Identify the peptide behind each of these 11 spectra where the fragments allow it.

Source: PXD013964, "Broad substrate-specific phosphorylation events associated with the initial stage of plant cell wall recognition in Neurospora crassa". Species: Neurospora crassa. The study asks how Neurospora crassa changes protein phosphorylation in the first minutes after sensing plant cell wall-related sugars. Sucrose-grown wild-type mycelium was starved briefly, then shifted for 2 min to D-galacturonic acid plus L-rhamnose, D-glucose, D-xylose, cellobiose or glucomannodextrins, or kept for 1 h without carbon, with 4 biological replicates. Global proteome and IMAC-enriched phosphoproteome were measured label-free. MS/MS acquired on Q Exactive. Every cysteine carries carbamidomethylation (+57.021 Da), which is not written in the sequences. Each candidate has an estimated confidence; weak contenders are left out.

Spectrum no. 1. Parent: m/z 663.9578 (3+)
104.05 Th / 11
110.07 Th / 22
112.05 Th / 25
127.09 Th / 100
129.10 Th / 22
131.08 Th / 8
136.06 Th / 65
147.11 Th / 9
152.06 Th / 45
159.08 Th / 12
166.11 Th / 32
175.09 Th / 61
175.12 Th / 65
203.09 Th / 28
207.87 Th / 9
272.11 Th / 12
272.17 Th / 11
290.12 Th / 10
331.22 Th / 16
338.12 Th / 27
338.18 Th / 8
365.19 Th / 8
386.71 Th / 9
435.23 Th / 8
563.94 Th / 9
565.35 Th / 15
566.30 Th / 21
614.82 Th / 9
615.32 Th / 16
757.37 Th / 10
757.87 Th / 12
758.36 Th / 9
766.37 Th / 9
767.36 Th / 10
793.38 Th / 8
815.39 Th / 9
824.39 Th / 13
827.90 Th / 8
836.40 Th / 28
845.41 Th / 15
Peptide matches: unidentified

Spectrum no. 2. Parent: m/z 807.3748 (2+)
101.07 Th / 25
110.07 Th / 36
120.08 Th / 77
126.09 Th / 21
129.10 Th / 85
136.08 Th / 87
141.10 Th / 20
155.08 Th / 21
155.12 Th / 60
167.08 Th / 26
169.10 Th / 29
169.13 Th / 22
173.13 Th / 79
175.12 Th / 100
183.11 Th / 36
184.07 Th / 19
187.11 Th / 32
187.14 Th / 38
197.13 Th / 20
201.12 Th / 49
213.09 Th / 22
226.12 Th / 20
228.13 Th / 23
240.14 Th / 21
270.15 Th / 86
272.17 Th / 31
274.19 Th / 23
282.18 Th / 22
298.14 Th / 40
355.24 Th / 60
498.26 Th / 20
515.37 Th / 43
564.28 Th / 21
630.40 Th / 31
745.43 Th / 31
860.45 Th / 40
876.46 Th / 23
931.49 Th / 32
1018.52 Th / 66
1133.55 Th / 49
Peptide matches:
1. SLS(ph)LDSADDDLKVR [90%]
2. S(ph)LSLDSADDDLKVR [10%]
Localization is not certain.
Monoisotopic mass: 1612.7345 Da
Peaks accounted for (top candidate):
175.12: y1
270.15: b3-H3PO4
173.13: a2
1018.52: y9
1133.55: y10
201.12: b2
515.37: y4
860.45: y7
183.11: b2-H2O
931.49: y8
630.40: y5
745.43: y6
274.19: y2
498.26: b5-H3PO4

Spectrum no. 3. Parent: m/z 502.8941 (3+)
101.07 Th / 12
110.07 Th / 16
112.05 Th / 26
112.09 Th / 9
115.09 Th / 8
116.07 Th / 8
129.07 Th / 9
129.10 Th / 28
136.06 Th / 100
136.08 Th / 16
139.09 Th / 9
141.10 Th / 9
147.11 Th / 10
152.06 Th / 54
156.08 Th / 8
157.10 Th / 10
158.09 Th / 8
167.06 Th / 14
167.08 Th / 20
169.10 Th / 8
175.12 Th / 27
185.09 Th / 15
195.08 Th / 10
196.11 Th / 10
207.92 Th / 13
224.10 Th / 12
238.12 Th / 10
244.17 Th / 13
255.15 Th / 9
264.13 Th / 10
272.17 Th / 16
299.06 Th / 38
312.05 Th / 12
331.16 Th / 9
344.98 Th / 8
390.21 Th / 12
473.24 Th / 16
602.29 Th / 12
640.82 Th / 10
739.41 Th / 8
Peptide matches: none found

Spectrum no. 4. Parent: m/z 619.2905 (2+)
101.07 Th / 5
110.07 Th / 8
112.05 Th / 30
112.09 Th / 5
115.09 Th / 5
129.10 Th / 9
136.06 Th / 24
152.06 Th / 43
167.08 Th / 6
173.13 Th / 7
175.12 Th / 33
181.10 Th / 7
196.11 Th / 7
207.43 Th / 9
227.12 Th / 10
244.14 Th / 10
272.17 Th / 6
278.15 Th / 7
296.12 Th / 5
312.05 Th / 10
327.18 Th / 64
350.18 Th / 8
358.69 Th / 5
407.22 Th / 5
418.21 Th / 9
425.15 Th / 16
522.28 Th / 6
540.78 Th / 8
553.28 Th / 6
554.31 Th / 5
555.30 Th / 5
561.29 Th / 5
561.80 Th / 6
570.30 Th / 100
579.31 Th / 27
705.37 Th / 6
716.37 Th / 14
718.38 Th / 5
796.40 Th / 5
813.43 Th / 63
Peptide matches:
1. SRT(ph)PPPSPYR [99%]
Monoisotopic mass: 1236.5652 Da
Peaks accounted for:
570.30: precursor-H3PO4^2
327.18: b3-H3PO4
813.43: y7
175.12: y1
425.15: b3
716.37: y6
244.14: b2
227.12: b2-NH3
418.21: y3-NH3
705.37: b7-H3PO4
796.40: y7-NH3
112.09: Imm-R-NH3
407.22: y7^2
358.69: y6^2

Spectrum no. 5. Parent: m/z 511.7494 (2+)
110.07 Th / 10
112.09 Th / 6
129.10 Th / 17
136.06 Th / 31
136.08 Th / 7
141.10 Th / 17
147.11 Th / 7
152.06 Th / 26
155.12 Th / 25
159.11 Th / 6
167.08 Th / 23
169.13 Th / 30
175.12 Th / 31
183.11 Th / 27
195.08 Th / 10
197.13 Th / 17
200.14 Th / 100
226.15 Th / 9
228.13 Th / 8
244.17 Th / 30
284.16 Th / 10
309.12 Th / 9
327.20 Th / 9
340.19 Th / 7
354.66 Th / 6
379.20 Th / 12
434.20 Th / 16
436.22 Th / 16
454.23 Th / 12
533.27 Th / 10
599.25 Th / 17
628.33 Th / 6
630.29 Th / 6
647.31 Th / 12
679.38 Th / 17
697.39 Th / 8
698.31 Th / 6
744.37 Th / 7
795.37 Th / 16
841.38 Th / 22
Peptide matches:
1. NIPVSST(ph)PK [90%]
2. NIPVSS(ph)TPK [5%]
3. NIPVS(ph)STPK [5%]
Localization is not certain.
Monoisotopic mass: 1021.4845 Da
Peaks accounted for (top candidate):
200.14: a2
244.17: y2
599.25: y5
129.10: y1-H2O
795.37: y7
284.16: internal PVS
327.20: y3-H3PO4
226.15: y2-H2O
228.13: b2
697.39: y7-H3PO4
147.11: y1
698.31: y6

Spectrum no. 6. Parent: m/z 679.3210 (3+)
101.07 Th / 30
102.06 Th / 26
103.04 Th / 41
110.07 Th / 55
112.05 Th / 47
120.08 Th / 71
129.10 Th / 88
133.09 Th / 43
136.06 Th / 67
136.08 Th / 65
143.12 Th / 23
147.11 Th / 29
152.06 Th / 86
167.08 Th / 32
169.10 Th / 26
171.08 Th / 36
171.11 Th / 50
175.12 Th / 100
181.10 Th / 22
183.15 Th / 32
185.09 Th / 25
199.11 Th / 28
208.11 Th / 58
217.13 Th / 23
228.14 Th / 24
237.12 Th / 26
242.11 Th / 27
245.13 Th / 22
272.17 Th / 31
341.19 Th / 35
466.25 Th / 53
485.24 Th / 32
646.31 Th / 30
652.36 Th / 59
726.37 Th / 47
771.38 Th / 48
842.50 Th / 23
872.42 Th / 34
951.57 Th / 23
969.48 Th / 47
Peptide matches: none found

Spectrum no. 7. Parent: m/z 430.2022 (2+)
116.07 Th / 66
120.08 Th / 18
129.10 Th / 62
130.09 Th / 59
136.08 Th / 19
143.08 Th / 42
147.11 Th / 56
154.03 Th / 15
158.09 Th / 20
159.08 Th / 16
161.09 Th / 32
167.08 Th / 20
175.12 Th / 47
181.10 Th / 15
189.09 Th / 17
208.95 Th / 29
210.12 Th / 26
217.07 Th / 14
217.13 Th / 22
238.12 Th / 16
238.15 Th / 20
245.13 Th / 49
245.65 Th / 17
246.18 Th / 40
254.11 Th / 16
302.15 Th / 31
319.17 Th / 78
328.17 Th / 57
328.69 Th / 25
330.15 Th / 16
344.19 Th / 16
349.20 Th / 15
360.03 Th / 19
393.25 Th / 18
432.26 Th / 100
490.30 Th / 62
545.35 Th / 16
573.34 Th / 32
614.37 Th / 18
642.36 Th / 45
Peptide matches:
1. STT(ph)PFVK [95%]
Monoisotopic mass: 858.3888 Da
Peaks accounted for:
129.10: y1-H2O
490.30: y4
130.09: y1-NH3
147.11: y1
246.18: y2
161.09: a2
573.34: y5-H3PO4
120.08: Imm-F
393.25: y3
189.09: b2
245.65: y4^2
344.19: internal PFV

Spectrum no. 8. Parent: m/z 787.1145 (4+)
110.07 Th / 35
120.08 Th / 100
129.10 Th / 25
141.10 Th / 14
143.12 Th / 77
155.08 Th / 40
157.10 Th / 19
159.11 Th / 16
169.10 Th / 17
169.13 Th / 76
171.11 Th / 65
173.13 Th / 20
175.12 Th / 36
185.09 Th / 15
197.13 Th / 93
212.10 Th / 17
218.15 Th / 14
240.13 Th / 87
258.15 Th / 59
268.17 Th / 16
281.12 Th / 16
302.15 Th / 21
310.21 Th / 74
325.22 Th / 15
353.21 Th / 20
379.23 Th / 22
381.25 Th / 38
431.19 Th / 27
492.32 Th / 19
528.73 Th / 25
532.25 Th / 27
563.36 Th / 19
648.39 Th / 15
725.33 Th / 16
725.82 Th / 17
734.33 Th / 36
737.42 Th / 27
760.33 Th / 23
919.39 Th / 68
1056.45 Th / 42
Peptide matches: no confident match

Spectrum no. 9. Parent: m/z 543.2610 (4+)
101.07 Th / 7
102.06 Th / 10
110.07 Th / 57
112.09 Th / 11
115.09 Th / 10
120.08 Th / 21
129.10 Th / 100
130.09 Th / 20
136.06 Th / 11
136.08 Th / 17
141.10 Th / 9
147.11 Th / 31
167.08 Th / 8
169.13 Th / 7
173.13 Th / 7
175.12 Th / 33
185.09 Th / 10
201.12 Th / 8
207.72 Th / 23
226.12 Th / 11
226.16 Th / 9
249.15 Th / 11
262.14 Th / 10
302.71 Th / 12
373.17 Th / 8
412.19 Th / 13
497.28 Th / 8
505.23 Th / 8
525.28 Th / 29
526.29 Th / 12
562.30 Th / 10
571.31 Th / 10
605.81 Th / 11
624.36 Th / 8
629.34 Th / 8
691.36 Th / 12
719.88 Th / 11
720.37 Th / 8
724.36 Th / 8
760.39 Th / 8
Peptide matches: no reliable match

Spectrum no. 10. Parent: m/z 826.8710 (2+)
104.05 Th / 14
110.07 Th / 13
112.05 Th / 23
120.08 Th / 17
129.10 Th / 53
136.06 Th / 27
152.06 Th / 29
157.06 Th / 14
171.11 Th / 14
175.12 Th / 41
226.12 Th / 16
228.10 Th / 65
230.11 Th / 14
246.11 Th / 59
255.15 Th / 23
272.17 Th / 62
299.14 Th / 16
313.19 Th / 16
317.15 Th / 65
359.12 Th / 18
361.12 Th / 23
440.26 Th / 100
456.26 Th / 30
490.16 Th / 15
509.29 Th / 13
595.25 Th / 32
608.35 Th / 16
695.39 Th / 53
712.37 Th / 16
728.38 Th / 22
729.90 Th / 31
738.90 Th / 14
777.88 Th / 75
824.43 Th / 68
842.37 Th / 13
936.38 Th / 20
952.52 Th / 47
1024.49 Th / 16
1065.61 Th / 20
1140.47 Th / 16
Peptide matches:
1. MGGDELKESVS(ph)PAPR [95%]
Monoisotopic mass: 1651.7277 Da
Peaks accounted for:
440.26: y4
777.88: precursor-H3PO4^2
824.43: y8-H3PO4
272.17: y2
695.39: y7-H3PO4
952.52: y9-H3PO4
175.12: y1
255.15: y2-NH3
361.12: b4
1065.61: y10-H3PO4
359.12: internal GGDE
608.35: y6-H3PO4
712.37: y14-H3PO4^2
490.16: b5
104.05: Imm-M
842.37: b8-H2O

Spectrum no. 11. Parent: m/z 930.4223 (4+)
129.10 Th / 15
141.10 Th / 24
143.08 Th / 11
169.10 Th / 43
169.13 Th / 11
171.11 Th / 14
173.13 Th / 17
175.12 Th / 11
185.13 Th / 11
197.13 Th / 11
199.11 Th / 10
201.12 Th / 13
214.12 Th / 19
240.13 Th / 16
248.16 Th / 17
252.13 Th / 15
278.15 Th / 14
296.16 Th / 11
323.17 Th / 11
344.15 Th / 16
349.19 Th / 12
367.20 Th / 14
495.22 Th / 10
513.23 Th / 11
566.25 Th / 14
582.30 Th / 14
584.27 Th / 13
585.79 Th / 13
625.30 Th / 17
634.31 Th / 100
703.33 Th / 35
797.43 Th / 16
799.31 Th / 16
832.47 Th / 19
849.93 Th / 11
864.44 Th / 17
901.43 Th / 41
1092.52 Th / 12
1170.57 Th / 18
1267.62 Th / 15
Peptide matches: no confident match